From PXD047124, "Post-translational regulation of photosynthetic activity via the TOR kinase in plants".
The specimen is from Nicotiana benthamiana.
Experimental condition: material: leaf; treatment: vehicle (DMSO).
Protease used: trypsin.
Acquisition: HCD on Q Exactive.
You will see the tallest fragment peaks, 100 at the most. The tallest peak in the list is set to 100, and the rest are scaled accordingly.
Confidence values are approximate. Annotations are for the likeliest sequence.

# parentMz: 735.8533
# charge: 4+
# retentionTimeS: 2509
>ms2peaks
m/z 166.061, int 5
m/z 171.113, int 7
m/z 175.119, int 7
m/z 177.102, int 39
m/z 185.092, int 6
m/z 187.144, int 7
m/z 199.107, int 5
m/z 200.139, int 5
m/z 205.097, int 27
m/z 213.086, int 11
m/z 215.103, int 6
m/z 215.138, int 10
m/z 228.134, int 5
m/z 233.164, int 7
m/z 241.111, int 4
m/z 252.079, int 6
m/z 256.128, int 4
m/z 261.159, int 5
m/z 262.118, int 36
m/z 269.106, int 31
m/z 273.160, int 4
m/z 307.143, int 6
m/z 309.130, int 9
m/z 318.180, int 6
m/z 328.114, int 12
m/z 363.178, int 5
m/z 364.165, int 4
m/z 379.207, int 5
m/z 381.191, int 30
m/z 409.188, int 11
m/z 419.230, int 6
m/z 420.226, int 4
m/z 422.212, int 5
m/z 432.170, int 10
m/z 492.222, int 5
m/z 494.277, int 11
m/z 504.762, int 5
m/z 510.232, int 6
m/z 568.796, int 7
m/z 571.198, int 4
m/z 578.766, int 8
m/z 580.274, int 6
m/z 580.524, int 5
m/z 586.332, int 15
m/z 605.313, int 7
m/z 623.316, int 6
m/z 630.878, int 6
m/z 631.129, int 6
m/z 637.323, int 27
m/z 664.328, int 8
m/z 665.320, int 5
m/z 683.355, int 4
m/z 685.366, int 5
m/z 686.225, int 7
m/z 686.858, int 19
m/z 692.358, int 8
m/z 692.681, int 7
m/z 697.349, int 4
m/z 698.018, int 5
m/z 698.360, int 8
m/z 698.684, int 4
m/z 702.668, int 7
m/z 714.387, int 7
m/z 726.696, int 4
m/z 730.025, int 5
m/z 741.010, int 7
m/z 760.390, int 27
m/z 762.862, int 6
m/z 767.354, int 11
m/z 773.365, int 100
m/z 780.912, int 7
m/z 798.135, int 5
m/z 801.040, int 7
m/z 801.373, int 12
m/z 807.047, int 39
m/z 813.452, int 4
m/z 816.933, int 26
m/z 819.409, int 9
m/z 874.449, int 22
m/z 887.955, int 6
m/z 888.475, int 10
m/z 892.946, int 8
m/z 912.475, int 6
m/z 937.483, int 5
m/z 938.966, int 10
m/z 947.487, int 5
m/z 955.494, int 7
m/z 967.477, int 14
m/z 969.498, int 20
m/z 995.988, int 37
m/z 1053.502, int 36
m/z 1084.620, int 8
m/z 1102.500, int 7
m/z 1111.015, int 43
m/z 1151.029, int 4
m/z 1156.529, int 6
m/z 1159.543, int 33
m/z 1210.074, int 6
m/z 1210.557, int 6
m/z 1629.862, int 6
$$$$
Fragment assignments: 175.12 -> y1 | 379.21 -> y3 | 504.76 -> y9^2 | 568.80 -> y10^2 | 637.32 -> y11^2 | 686.86 -> y12^2 | 760.39 -> y13^2 | 816.93 -> y14^2 | 874.45 -> y15^2 | 938.97 -> y16^2 | 967.48 -> y17^2 | 995.99 -> y18^2 | 664.33 -> y18^3 | 1053.50 -> y19^2 | 702.67 -> y19^3 | 1111.02 -> y20^2 | 741.01 -> y20^3 | 1159.54 -> y21^2 | 773.37 -> y21^3 | 1210.07 -> y22^2 | 807.05 -> y22^3 | 205.10 -> b2 | 262.12 -> b3 | 409.19 -> b4 | 623.32 -> b6 | 1102.50 -> y20-17^2 | 1151.03 -> y21-17^2 | 605.31 -> b6-18 | 177.10 -> a2 | 381.19 -> a4 | 171.11 -> internal GI | 185.09 -> internal PD-28 | 187.14 -> internal IT-28 | 199.11 -> internal TP | 213.09 -> internal PD | 215.14 -> internal IT | 233.16 -> internal FI-28 | 261.16 -> internal FI | 318.18 -> internal GFI | 328.11 -> internal PDD | 419.23 -> internal GFIT | 571.20 -> internal PDDGGE
Candidates, best first:
1. GFGFITPDDGGEDLFVHQSGIRSEGFR (99%)
Mods: none
Molecular formula: C131H190N36O42
Theoretical neutral mass: 2939.3838 Da
Intensity explained: 64%
Bonds covered: 19 of 26
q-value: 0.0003
Precursor neutral mass: 2939.384 Da
Residues the ladder does not order: G1-F2, S19-E24, G25-F26